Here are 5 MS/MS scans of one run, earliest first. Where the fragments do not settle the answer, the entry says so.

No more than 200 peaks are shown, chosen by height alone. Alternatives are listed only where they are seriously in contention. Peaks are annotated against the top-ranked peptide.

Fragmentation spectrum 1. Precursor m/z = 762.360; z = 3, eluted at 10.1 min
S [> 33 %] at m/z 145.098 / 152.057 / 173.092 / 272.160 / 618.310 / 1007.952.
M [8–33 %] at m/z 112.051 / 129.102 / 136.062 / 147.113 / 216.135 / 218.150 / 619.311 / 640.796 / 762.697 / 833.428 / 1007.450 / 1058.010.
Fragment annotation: 129.102 [y1-H2O], 145.098 [a2], 147.113 [y1], 173.092 [b2], 216.135 [internal-SK], 218.150 [y2], 272.160 [b3], 618.310 [y6], 619.311 [y6 iso1], 640.796 [b13^2+], 833.428 [y8], 1007.450 [y20^2+], 1007.952 [y20^2+ iso1]
Matches:
* TAVADEQHNTAAAGN[+0.9840]SKPSTDAK | moderate
* TAVADEQHN[+0.9840]TAAAGNSKPSTDAK | very low
Measured neutral mass: 2284.058 Da

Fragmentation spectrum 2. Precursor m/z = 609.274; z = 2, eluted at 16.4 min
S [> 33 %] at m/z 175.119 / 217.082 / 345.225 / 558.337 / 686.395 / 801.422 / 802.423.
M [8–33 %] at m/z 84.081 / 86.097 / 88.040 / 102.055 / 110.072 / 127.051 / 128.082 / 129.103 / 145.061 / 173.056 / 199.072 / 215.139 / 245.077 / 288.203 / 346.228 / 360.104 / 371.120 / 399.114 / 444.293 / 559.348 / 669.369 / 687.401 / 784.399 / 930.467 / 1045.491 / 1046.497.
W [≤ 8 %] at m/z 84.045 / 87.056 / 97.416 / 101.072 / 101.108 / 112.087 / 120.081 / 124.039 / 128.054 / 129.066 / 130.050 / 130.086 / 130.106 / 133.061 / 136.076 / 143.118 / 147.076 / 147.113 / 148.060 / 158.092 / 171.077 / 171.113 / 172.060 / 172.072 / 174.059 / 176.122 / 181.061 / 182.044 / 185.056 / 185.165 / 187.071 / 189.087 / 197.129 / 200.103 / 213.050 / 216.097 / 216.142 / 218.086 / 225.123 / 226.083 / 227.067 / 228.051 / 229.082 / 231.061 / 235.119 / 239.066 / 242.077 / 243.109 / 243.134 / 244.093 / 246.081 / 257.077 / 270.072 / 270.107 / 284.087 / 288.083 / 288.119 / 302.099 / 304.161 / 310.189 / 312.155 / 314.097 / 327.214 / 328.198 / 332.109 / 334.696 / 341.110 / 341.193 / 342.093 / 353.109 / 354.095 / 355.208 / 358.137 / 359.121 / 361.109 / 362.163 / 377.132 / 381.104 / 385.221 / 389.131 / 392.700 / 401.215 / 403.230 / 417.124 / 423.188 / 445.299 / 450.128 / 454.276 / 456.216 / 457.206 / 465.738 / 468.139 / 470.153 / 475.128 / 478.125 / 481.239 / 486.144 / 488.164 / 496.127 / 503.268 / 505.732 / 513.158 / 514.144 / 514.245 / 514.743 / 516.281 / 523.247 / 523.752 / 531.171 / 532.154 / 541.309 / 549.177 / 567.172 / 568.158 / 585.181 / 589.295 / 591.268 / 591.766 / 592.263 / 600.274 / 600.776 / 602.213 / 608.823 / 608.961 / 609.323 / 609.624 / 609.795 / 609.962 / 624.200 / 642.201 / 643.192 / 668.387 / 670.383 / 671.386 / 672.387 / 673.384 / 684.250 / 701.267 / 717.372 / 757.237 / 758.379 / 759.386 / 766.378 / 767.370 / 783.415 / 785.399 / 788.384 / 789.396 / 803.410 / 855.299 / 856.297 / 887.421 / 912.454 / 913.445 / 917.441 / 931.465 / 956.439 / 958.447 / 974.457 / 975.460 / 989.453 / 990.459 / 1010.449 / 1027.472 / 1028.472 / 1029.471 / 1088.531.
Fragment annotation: 84.045 [immonium E-H2O], 86.097 [immonium L/I], 87.056 [immonium N], 88.040 [immonium D], 101.072 [immonium Q], 102.055 [immonium E], 112.087 [immonium R-NH3], 143.118 [internal-GI-CO], 145.061 [a2], 158.092 [y1-NH3], 171.113 [internal-GI], 173.056 [b2], 174.059 [b2 iso1], 175.119 [y1], 176.122 [y1 iso1], 216.097 [internal-DQ-CO], 217.082 [internal-N[+0.9840]E-CO], 218.086 [internal-N[+0.9840]E-CO iso1], 227.067 [internal-N[+0.9840]E-H2O], 231.061 [internal-DN[+0.9840]], 243.109 [internal-QN], 244.093 [internal-DQ], 245.077 [internal-N[+0.9840]E], 246.081 [internal-N[+0.9840]E iso1], 270.072 [b3-H2O], 288.083 [b3], 288.203 [y2], 327.214 [y3-H2O], 328.198 [y3-NH3], 342.093 [internal-DN[+0.9840]E-H2O], 345.225 [y3], 346.228 [y3 iso1], 358.137 [internal-DQN], 360.104 [internal-DN[+0.9840]E], 361.109 [internal-DN[+0.9840]E iso1], 389.131 [a4], 392.700 [y7-NH3^2+], 399.114 [b4-H2O], 401.215 [y7^2+], 417.124 [b4], 444.293 [y4], 445.299 [y4 iso1], 457.206 [internal-DQNV], 465.738 [y8^2+], 475.128 [internal-DN[+0.9840]ED], 488.164 [internal-N[+0.9840]EDQ], 514.144 [b5-H2O], 514.245 [y9-H2O^2+], 514.743 [y9-H2O^2+ iso1], 523.247 [y9^2+], 523.752 [y9^2+ iso1], 532.154 [b5], 541.309 [y5-NH3], 558.337 [y5], 559.348 [y5 iso1], 600.274 [parent-H2O^2+], 600.776 [parent-H2O^2+ iso1], 642.201 [b6-H2O], 669.369 [y6-NH3], 670.383 [y6-NH3 iso1], 686.395 [y6], 687.401 [y6 iso1], 783.415 [y7-H2O], 784.399 [y7-NH3], 785.399 [y7-NH3 iso1], 801.422 [y7], 802.423 [y7 iso1], 912.454 [y8-H2O], 913.445 [y8-NH3], 930.467 [y8], 931.465 [y8 iso1], 1028.472 [y9-NH3], 1029.471 [y9-NH3 iso1], 1045.491 [y9], 1046.497 [y9 iso1]
Matches:
* GDN[+0.9840]EDQNVGIR | very high
Elemental formula: C47H76N16O22
Measured neutral mass: 1216.533 Da

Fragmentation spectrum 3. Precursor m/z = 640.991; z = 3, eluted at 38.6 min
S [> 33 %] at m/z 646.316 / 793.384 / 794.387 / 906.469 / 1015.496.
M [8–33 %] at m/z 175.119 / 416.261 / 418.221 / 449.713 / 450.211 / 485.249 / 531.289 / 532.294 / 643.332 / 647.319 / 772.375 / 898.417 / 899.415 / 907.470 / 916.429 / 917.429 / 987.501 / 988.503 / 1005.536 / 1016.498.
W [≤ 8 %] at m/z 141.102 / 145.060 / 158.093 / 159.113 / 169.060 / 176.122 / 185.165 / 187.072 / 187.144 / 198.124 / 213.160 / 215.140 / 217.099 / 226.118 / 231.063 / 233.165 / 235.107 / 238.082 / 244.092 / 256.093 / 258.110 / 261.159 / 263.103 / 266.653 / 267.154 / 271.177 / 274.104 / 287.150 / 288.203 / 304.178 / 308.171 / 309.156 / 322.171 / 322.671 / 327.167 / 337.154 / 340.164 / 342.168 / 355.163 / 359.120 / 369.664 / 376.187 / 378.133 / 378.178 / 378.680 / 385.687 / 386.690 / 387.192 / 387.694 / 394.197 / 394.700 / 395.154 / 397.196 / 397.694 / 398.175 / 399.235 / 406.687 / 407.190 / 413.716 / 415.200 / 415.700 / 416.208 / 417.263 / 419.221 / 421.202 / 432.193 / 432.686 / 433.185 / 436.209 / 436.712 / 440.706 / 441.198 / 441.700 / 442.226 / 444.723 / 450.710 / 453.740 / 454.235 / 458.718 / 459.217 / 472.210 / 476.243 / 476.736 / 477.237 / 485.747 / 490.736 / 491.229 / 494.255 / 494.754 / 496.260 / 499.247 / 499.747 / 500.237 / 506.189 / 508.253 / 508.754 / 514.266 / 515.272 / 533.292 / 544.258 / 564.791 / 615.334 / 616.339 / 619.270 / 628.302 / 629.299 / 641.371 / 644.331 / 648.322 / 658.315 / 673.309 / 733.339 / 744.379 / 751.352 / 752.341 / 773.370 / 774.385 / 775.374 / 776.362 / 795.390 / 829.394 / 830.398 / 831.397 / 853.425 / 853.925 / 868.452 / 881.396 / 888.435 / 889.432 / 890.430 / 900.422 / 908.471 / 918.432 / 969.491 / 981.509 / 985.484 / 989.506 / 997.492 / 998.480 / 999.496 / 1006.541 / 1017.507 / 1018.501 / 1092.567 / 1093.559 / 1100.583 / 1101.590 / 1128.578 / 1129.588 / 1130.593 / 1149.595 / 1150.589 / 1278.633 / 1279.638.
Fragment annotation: 145.060 [internal-GS], 158.093 [y1-NH3], 169.060 [internal-EG-H2O], 175.119 [y1], 176.122 [y1 iso1], 185.165 [internal-VI-CO], 187.072 [internal-EG], 198.124 [internal-PQ-CO], 213.160 [internal-VI], 226.118 [internal-PQ], 231.063 [internal-N[+0.9840]D], 233.165 [internal-IF-CO], 235.107 [internal-FN[+0.9840]-CO], 244.092 [internal-DQ], 256.093 [internal-EGS-H2O], 258.110 [internal-QE], 261.159 [internal-IF], 263.103 [internal-FN[+0.9840]], 271.177 [y2-NH3], 274.104 [internal-EGS], 287.150 [b2-NH3], 288.203 [y2], 304.178 [b2], 322.171 [b5^2+], 322.671 [b5^2+ iso1], 337.154 [internal-PQE-H2O], 340.164 [internal-NPQ], 355.163 [internal-PQE], 359.120 [internal-N[+0.9840]DQ], 376.187 [internal-IFN[+0.9840]], 378.133 [internal-FN[+0.9840]D], 378.178 [b6-NH3^2+], 378.680 [b6-NH3^2+ iso1], 386.690 [b6^2+], 387.192 [b6^2+ iso1], 387.694 [b6^2+ iso2], 397.196 [y6^2+], 397.694 [y6^2+ iso1], 399.235 [y3-NH3], 406.687 [b7-NH3^2+], 407.190 [b7-NH3^2+ iso1], 415.200 [b7^2+], 415.700 [b7^2+ iso1], 416.261 [y3], 417.263 [y3 iso1], 418.221 [b3], 419.221 [b3 iso1], 449.713 [b8-H2O^2+], 450.211 [b8-H2O^2+ iso1], 450.710 [b8-H2O^2+ iso2], 453.740 [y7^2+], 454.235 [y7^2+ iso1], 458.718 [b8^2+], 459.217 [b8^2+ iso1], 472.210 [internal-N[+0.9840]DQI], 496.260 [internal-RNPQ], 499.247 [b9-H2O^2+], 499.747 [b9-H2O^2+ iso1], 506.189 [internal-FN[+0.9840]DQ], 508.253 [b9^2+], 508.754 [b9^2+ iso1], 514.266 [y4-NH3], 515.272 [b4], 531.289 [y4], 532.294 [y4 iso1], 533.292 [y4 iso2], 564.791 [b10^2+], 615.334 [a5], 616.339 [a5 iso1], 628.302 [y5-H2O], 629.299 [y5-H2O iso1], 643.332 [b5], 644.331 [b5 iso1], 646.316 [y5], 647.319 [y5 iso1], 648.322 [y5 iso2], 744.379 [a6], 772.375 [b6], 773.370 [b6 iso1], 774.385 [b6 iso2], 775.374 [y6-H2O], 776.362 [y6-NH3], 793.384 [y6], 794.387 [y6 iso1], 795.390 [y6 iso2], 829.394 [b7], 830.398 [b7 iso1], 831.397 [b7 iso2], 888.435 [a8], 889.432 [a8 iso1], 890.430 [a8 iso2], 898.417 [b8-H2O], 899.415 [b8-H2O iso1], 900.422 [b8-H2O iso2], 906.469 [y7], 907.470 [y7 iso1], 908.471 [y7 iso2], 916.429 [b8], 917.429 [b8 iso1], 918.432 [b8 iso2], 987.501 [a9], 988.503 [a9 iso1], 989.506 [a9 iso2], 997.492 [b9-H2O], 998.480 [b9-NH3], 999.496 [b9-NH3 iso1], 1005.536 [y8], 1006.541 [y8 iso1], 1015.496 [b9], 1016.498 [b9 iso1], 1017.507 [b9 iso2], 1018.501 [b9 iso3], 1092.567 [y9], 1093.559 [y9 iso1], 1100.583 [a10], 1101.590 [a10 iso1], 1128.578 [b10], 1129.588 [b10 iso1], 1130.593 [b10 iso2], 1149.595 [y10], 1150.589 [y10 iso1], 1278.633 [y11], 1279.638 [y11 iso1]
Matches:
* FRNPQEGSVIFN[+0.9840]DQIR | very high
Elemental formula: C84H129N25O27
Measured neutral mass: 1919.951 Da

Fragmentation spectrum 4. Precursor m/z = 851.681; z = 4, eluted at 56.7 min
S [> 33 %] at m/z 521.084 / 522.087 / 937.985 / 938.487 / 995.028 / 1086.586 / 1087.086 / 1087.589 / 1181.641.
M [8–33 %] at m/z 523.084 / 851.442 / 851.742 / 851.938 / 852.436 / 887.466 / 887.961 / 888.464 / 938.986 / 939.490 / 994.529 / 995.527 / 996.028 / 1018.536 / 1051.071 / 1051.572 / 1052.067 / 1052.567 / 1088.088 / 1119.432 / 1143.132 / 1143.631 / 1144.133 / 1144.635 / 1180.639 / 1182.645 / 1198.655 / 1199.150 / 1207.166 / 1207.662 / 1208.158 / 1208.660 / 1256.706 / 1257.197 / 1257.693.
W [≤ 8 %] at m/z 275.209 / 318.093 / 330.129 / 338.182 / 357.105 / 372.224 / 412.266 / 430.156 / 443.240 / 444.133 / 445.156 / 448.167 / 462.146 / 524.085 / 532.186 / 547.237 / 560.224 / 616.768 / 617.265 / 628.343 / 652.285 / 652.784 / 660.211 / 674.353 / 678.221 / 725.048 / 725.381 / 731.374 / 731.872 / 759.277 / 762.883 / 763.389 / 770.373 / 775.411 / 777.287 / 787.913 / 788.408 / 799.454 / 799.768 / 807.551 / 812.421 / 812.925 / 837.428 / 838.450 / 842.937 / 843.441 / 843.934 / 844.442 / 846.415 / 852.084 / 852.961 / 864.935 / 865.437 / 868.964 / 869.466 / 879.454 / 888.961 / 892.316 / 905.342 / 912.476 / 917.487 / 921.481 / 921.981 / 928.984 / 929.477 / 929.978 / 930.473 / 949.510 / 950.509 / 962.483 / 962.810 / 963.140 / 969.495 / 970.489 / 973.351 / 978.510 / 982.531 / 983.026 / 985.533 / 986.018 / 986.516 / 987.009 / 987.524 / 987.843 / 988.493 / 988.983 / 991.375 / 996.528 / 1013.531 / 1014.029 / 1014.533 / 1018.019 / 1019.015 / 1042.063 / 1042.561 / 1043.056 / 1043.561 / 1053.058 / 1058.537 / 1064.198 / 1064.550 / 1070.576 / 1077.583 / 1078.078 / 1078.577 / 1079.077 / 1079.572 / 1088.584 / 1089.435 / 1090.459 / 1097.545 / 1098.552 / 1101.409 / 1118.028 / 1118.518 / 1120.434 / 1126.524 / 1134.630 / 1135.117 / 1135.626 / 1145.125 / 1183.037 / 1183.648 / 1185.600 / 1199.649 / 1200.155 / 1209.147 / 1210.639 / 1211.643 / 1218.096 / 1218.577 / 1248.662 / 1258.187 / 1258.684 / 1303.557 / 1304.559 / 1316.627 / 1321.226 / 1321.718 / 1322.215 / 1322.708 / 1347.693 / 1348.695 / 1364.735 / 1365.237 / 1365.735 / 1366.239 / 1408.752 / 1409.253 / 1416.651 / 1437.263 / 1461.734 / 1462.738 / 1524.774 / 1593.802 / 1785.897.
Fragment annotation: 275.209 [y2], 318.093 [internal-N[+0.9840]DS], 330.129 [b3], 412.266 [y3], 445.156 [b4], 532.186 [b5], 628.343 [y5], 674.353 [y11^2+], 731.374 [y12^2+], 731.872 [y12^2+ iso1], 775.411 [y6], 787.913 [y13^2+], 788.408 [y13^2+ iso1], 842.937 [y14-H2O^2+], 843.441 [y14-NH3^2+], 843.934 [y14-NH3^2+ iso1], 844.442 [y14-NH3^2+ iso2], 887.466 [y15^2+], 887.961 [y15^2+ iso1], 888.464 [y15^2+ iso2], 888.961 [y15^2+ iso3], 892.316 [b9], 912.476 [y7], 928.984 [y16-H2O^2+], 929.477 [y16-NH3^2+], 929.978 [y16-NH3^2+ iso1], 930.473 [y16-NH3^2+ iso2], 937.985 [y16^2+], 938.487 [y16^2+ iso1], 938.986 [y16^2+ iso2], 939.490 [y16^2+ iso3], 969.495 [y8], 970.489 [y8 iso1], 985.533 [y17-H2O^2+], 986.018 [y17-NH3^2+], 986.516 [y17-NH3^2+ iso1], 987.009 [y17-NH3^2+ iso2], 987.524 [y17-NH3^2+ iso3], 991.375 [b10], 994.529 [y17^2+], 995.028 [y17^2+ iso1], 995.527 [y17^2+ iso2], 996.028 [y17^2+ iso3], 1042.063 [y18-H2O^2+], 1042.561 [y18-NH3^2+], 1043.056 [y18-NH3^2+ iso1], 1043.561 [y18-NH3^2+ iso2], 1051.071 [y18^2+], 1051.572 [y18^2+ iso1], 1052.067 [y18^2+ iso2], 1052.567 [y18^2+ iso3], 1077.583 [y19-H2O^2+], 1078.078 [y19-NH3^2+], 1078.577 [y19-NH3^2+ iso1], 1079.077 [y19-NH3^2+ iso2], 1079.572 [y19-NH3^2+ iso3], 1086.586 [y19^2+], 1087.086 [y19^2+ iso1], 1087.589 [y19^2+ iso2], 1088.088 [y19^2+ iso3], 1097.545 [y9], 1098.552 [y9 iso1], 1119.432 [b11], 1120.434 [b11 iso1], 1134.630 [y20-NH3^2+], 1135.117 [y20-NH3^2+ iso1], 1135.626 [y20-NH3^2+ iso2], 1143.132 [y20^2+], 1143.631 [y20^2+ iso1], 1144.133 [y20^2+ iso2], 1144.635 [y20^2+ iso3], 1198.655 [y21-NH3^2+], 1199.150 [y21-NH3^2+ iso1], 1199.649 [y21-NH3^2+ iso2], 1200.155 [y21-NH3^2+ iso3], 1207.166 [y21^2+], 1207.662 [y21^2+ iso1], 1208.158 [y21^2+ iso2], 1208.660 [y21^2+ iso3], 1210.639 [y10], 1211.643 [y10 iso1], 1218.096 [b23^2+], 1218.577 [b23^2+ iso1], 1256.706 [y22^2+], 1257.197 [y22^2+ iso1], 1257.693 [y22^2+ iso2], 1258.187 [y22^2+ iso3], 1303.557 [b13], 1304.559 [b13 iso1], 1321.226 [y23^2+], 1321.718 [y23^2+ iso1], 1322.215 [y23^2+ iso2], 1322.708 [y23^2+ iso3], 1347.693 [y11], 1348.695 [y11 iso1], 1364.735 [y24^2+], 1365.237 [y24^2+ iso1], 1365.735 [y24^2+ iso2], 1366.239 [y24^2+ iso3], 1416.651 [b14], 1461.734 [y12], 1462.738 [y12 iso1]
Matches:
* DVN[+0.9840]DSGSSEVQIALLTAQINHLQGHFSEHKK | high
Elemental formula: C146H231N43O51
Measured neutral mass: 3402.695 Da

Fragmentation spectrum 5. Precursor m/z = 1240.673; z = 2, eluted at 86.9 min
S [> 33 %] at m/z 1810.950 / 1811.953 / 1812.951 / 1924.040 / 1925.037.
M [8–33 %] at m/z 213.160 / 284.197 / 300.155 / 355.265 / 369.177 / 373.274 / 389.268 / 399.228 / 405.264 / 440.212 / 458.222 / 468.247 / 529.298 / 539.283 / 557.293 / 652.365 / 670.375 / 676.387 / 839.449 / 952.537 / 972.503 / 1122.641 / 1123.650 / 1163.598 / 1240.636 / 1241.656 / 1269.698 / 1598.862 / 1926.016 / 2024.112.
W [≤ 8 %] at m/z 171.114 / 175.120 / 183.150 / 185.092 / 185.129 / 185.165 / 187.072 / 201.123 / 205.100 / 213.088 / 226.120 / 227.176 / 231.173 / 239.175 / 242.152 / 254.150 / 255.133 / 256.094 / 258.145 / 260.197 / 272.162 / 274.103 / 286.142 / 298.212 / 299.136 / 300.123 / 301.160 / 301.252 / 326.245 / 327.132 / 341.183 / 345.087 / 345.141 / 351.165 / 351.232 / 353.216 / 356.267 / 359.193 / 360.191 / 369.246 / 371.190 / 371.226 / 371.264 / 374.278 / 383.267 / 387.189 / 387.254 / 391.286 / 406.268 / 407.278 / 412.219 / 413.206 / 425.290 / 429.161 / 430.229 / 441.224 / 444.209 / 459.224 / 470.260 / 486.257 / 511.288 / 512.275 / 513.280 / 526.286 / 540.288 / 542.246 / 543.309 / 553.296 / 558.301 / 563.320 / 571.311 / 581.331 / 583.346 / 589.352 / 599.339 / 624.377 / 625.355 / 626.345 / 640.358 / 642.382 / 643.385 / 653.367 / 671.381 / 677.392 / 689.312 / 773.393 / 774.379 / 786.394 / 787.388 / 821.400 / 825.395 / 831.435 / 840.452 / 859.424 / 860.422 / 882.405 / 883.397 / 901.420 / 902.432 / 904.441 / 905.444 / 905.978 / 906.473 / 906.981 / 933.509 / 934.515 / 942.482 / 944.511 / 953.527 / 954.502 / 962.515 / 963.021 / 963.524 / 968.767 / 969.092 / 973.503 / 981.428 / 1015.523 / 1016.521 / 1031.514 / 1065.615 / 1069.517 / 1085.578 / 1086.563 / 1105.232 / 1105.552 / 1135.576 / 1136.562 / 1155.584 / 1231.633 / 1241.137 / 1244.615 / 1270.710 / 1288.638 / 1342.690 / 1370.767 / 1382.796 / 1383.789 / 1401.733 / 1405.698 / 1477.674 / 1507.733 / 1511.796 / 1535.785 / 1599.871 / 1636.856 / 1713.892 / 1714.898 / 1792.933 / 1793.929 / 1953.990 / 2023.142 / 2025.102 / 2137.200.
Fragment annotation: 171.114 [internal-GL], 185.092 [internal-PD-CO], 185.129 [internal-AL], 185.165 [internal-LV-CO], 187.072 [internal-N[+0.9840]A], 201.123 [internal-TV], 205.100 [internal-FG], 213.088 [internal-PD], 213.160 [internal-LV], 227.176 [internal-LL], 256.094 [b3-H2O], 258.145 [y2-H2O], 274.103 [b3], 284.197 [internal-ALV], 300.123 [internal-PDS], 300.155 [internal-N[+0.9840]AL], 301.160 [internal-N[+0.9840]AL iso1], 326.245 [internal-LVL], 327.132 [b4-H2O], 345.141 [b4], 371.226 [y3-H2O], 387.189 [internal-SN[+0.9840]AL], 399.228 [internal-N[+0.9840]ALV], 413.206 [internal-LPDS], 429.161 [internal-PDSE], 430.229 [a5], 440.212 [b5-H2O], 458.222 [b5], 459.224 [b5 iso1], 529.298 [a6], 539.283 [b6-H2O], 540.288 [b6-H2O iso1], 542.246 [internal-PDSEL], 557.293 [b6], 558.301 [b6 iso1], 589.352 [y5], 626.345 [y11-H2O^2+], 642.382 [a7], 643.385 [a7 iso1], 652.365 [b7-H2O], 653.367 [b7-H2O iso1], 670.375 [b7], 671.381 [b7 iso1], 676.387 [y6], 677.392 [y6 iso1], 689.312 [internal-PDSELF], 839.449 [y7], 840.452 [y7 iso1], 905.978 [y16^2+], 906.473 [y16^2+ iso1], 906.981 [y16^2+ iso2], 952.537 [y8], 953.527 [y17-H2O^2+], 962.515 [y17^2+], 963.021 [y17^2+ iso1], 963.524 [y17^2+ iso2], 1065.615 [y9], 1122.641 [y10], 1123.650 [y10 iso1], 1231.633 [parent-H2O^2+], 1269.698 [y11], 1270.710 [y11 iso1], 1382.796 [y12], 1383.789 [y12 iso1], 1598.862 [y14], 1599.871 [y14 iso1], 1713.892 [y15], 1714.898 [y15 iso1], 1792.933 [y16-H2O], 1793.929 [y16-H2O iso1], 1810.950 [y16], 1811.953 [y16 iso1], 1812.951 [y16 iso2], 1924.040 [y17], 1925.037 [y17 iso1], 1926.016 [y17 iso2]
Matches:
* ASN[+0.9840]ALVLPDSELFGLLYSTVLEK | high
Elemental formula: C114H182N24O37
Measured neutral mass: 2479.331 Da

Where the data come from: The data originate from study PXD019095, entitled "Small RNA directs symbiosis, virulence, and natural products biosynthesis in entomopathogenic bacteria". Origin (species): Photorhabdus laumondii. Protease used: trypsin. For these measurements the instrument was Q Exactive.